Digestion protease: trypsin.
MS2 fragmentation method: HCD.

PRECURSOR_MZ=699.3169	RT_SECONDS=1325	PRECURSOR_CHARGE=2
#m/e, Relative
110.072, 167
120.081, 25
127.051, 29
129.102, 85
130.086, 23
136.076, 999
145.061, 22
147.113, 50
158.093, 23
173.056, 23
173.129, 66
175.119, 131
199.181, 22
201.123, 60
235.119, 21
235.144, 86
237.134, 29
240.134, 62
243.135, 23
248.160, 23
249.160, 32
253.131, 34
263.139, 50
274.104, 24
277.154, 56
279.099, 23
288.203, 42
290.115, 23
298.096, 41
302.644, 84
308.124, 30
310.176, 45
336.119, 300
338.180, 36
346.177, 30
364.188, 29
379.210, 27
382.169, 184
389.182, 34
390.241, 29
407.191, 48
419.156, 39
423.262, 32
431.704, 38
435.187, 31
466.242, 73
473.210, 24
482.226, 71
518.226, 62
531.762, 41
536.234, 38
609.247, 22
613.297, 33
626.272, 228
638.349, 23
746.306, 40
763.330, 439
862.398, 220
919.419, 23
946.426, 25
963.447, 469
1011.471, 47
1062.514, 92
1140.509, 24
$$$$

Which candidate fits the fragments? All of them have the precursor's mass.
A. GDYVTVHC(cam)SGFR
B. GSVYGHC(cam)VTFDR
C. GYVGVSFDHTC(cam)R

GDYVTVHC(cam)SGFR (A).

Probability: 99%
Ions assigned: immonium H (110.072) | immonium F (120.081) | immonium Y (136.076) | a2 (145.061) | y1-NH3 (158.093) | b2 (173.056) | int. VT-CO (173.129) | y1 (175.119) | int. VT (201.123) | int. YV-CO (235.144) | int. VH (237.134) | int. YV (263.139) | int. DY (279.099) | int. HC(cam) (298.096) | a3 (308.124) | b3 (336.119) | int. TVH (338.180) | int. YVT-H2O (346.177) | int. YVT (364.188) | y3 (379.210) | y6^2 (382.169) | a4 (407.191) | y7^2 (431.704) | b4 (435.187) | y4 (466.242) | y8^2 (482.226) | b5-H2O (518.226) | y9^2 (531.762) | b5 (536.234) | y5-NH3 (609.247) | y10^2 (613.297) | y5 (626.272) | y6-NH3 (746.306) | y6 (763.330) | y7 (862.398) | y8-NH3 (946.426) | y8 (963.447) | y9 (1062.514)